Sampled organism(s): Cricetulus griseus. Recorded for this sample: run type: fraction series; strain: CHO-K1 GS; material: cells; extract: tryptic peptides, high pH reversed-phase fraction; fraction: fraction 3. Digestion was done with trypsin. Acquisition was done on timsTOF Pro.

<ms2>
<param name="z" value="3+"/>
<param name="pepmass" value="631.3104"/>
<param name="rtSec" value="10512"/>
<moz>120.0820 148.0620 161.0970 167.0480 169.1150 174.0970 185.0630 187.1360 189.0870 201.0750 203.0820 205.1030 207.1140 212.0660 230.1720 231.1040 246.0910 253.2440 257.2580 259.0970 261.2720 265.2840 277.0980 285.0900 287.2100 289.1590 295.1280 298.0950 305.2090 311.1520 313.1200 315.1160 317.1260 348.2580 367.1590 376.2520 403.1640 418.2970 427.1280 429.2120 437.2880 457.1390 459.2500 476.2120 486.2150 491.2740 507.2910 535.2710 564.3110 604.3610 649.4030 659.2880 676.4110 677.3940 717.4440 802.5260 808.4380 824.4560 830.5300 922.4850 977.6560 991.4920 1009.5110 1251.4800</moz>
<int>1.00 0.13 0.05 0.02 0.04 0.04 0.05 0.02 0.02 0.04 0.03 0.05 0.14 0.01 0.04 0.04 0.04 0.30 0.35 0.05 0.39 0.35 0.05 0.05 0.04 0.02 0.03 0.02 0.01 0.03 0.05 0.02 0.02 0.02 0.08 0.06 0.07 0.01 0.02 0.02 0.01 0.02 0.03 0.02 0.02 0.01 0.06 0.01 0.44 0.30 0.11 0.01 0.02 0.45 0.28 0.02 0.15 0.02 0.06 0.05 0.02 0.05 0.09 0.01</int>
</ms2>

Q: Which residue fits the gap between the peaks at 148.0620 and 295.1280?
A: Observed difference: 147.0660. Matching residue: phenylalanine (F). Residue mass: 147.0684.

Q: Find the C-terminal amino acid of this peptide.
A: It is glutamate (E).

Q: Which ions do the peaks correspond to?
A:
F immonium: 120.0820
y1: 148.0620
int(MN): 246.0910
y2: 295.1280
a1: 348.2580
b1: 376.2520
int(FVND): 476.2120
b2: 507.2910
b3: 564.3110
a4: 649.4030
b4: 677.3940
b5: 808.4380
b6: 922.4850
b7-H2O: 991.4920
b7: 1009.5110

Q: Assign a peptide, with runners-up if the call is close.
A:
1) (tmtpro)-AMGIMNSFVNDIFE	0.99

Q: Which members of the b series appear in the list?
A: b1, b2, b3, b4, b5, b6 and b7.

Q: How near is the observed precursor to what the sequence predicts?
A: Theoretical m/z = 631.3133, thus error = -4.6 ppm.

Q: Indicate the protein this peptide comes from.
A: Histone H3.1t (I79_010126, G3HHM2), residues 59 to 72 (not unique: other genes encoding it, 15).

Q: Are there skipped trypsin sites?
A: No site was missed.